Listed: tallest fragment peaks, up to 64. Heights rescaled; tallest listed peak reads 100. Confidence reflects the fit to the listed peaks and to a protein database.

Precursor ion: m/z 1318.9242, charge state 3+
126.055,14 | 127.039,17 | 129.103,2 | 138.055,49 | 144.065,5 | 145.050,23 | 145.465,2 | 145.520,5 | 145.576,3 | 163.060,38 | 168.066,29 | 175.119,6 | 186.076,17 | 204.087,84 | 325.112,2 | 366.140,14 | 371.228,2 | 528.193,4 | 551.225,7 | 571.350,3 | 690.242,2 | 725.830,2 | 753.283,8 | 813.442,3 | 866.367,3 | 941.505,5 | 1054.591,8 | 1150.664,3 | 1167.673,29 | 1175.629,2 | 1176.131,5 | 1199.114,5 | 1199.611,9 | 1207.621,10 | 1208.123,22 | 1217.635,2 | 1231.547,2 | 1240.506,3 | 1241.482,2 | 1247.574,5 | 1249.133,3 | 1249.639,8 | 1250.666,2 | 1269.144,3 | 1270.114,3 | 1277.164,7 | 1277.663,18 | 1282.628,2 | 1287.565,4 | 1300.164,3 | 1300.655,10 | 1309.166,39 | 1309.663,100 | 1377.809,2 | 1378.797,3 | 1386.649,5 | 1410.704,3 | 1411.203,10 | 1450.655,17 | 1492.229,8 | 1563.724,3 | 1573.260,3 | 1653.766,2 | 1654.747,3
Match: KIESINQQLLPLGN[Glycan:HexNAc2Hex7]ISDNM[Oxidation]DR [90%]
PTMs: an N-glycan of composition HexNAc2Hex7 on N14 and oxidation on M19
Molecular formula: C159H268N32O81S
Precursor mass error: -1.2 ppm
Cleavages seen: 12 of 20
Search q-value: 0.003
Protein match: Laminin subunit alpha-3 (LAMA3, Q16787)
Taxon: Homo sapiens
Precursor neutral mass: 3953.751 Da
Order taken from the database: K1-E3, S4-I5, N6-Q7, P11-L12, G13-N14, S16-D17, N18-M19
Peak assignments:
126.055,14 n/a | 127.039,17 n/a | 129.103,2 n/a | 138.055,49 ox HexNAc fragment | 144.065,5 ox HexNAc fragment | 145.050,23 n/a | 145.465,2 n/a | 145.520,5 n/a | 145.576,3 y2^2 | 163.060,38 n/a | 168.066,29 ox HexNAc-2H2O | 175.119,6 y1 | 186.076,17 ox HexNAc-H2O | 204.087,84 ox HexNAc | 325.112,2 y5-NH3^2 | 366.140,14 ox HexHexNAc | 371.228,2 b3 | 528.193,4 ox Hex2HexNAc | 551.225,7 y4 | 571.350,3 b5 | 690.242,2 n/a | 725.830,2 n/a | 753.283,8 y6 | 813.442,3 b7 | 866.367,3 y7 | 941.505,5 b8 | 1054.591,8 b9 | 1150.664,3 n/a | 1167.673,29 b10 | 1175.629,2 n/a | 1176.131,5 n/a | 1199.114,5 n/a | 1199.611,9 n/a | 1207.621,10 Y0^2 | 1208.123,22 Y0^2 iso1 | 1217.635,2 n/a | 1231.547,2 n/a | 1240.506,3 n/a | 1241.482,2 n/a | 1247.574,5 y11 | 1249.133,3 n/a | 1249.639,8 n/a | 1250.666,2 n/a | 1269.144,3 n/a | 1270.114,3 n/a | 1277.164,7 n/a | 1277.663,18 n/a | 1282.628,2 n/a | 1287.565,4 n/a | 1300.164,3 n/a | 1300.655,10 n/a | 1309.166,39 Y1^2 | 1309.663,100 Y1^2 iso1 | 1377.809,2 b12 | 1378.797,3 n/a | 1386.649,5 n/a | 1410.704,3 Y2^2 | 1411.203,10 Y2^2 iso1 | 1450.655,17 n/a | 1492.229,8 n/a | 1563.724,3 n/a | 1573.260,3 n/a | 1653.766,2 Y5^2 | 1654.747,3 n/a

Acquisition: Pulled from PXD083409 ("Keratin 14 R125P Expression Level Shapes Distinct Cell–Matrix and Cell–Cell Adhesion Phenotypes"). This one is from Homo sapiens. Recorded for this sample: material: integrin adhesion complexes from keratinocytes; time: 72 h culture; extract: DTBP-crosslinked integrin adhesion complex isolation, in-gel trypsin digestion. Protease used: trypsin. For these measurements the instrument was Q Exactive HF.